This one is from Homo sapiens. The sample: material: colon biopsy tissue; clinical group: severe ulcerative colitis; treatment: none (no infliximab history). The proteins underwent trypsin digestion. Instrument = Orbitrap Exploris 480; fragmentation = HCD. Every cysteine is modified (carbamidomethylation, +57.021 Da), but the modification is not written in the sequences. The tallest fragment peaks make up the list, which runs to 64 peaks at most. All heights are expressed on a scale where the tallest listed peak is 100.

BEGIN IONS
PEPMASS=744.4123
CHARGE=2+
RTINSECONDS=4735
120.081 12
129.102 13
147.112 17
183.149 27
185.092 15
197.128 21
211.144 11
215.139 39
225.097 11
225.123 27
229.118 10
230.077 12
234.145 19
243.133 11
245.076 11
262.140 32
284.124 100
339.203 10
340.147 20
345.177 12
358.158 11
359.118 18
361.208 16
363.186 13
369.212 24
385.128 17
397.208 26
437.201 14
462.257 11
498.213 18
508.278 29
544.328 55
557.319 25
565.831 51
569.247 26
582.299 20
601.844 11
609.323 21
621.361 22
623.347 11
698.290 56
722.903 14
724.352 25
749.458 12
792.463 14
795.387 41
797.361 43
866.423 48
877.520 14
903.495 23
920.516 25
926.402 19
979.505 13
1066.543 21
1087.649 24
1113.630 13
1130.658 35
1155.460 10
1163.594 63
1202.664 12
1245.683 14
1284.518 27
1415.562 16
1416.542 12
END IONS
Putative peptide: ELDPIQK(+43.01)LFVDK
Match probability: 0.90
Calculated monoisotopic mass: 1486.8031 Da
Explained intensity: 33%
Species: Homo sapiens
Observed mass: 1486.810 Da
Order not fixed by the main ion series: E1-L2, P4-I5
Fragment assignments:
  565.831 y9++
  215.139 a2+
  1130.658 y9+
  262.140 y2+
  508.278 y4+
  225.123 b2-H2O+
  557.319 y9-NH3++
  920.516 y7+
  903.495 y7-NH3+
  621.361 y5+
  340.147 b3-H2O+
  147.112 y1+
  361.208 y3+
  792.463 y6+
  1245.683 y10+
  437.201 b4-H2O+
  129.102 y1-H2O+
  1113.630 y9-NH3+
  120.081 F immonium
  623.347 y10++
  243.133 b2+
  358.158 b3+
  339.203 internal PIQ